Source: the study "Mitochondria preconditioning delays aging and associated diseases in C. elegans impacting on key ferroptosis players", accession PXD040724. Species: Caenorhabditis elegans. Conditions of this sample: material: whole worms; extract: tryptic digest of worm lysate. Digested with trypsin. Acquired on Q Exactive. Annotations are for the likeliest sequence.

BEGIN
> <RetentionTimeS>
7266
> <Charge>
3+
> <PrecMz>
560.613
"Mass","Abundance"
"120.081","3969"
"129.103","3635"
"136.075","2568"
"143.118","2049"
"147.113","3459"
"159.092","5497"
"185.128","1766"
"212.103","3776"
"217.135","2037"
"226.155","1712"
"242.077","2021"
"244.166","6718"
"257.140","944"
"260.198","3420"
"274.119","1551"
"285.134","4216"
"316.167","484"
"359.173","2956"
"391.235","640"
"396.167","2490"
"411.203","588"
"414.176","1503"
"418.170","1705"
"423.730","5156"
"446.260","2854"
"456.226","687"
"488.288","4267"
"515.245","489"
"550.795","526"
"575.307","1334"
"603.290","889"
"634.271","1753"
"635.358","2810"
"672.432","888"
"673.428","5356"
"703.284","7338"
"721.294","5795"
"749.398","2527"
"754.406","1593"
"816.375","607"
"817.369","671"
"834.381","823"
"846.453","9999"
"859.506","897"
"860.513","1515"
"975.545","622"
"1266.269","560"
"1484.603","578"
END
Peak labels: immonium F 120.081, y1-H2O 129.103, immonium Y 136.075, y1 147.113, int(PN) 212.103, y2-H2O 226.155, y2 244.166, a2 257.140, b2 285.134, int(PNF) 359.173, y3 391.235, b3-H2O 396.167, b3 414.176, y7^2 423.730, int(PNFP) 456.226, y4 488.288, int(PNFPF) 603.290, b5 634.271, y5 635.358, b6-H2O 703.284, b6 721.294, y6 749.398, b7-H2O 816.375, b7 834.381, y7 846.453
Suggested sequence: HFEYGSIPNFPFPK, high, 99%
PTMs: none | Bond coverage: 11 of 13 | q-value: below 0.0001 | Source protein: CHK kinase-like domain-containing protein (CELE_H06H21.8, Q7YXH1)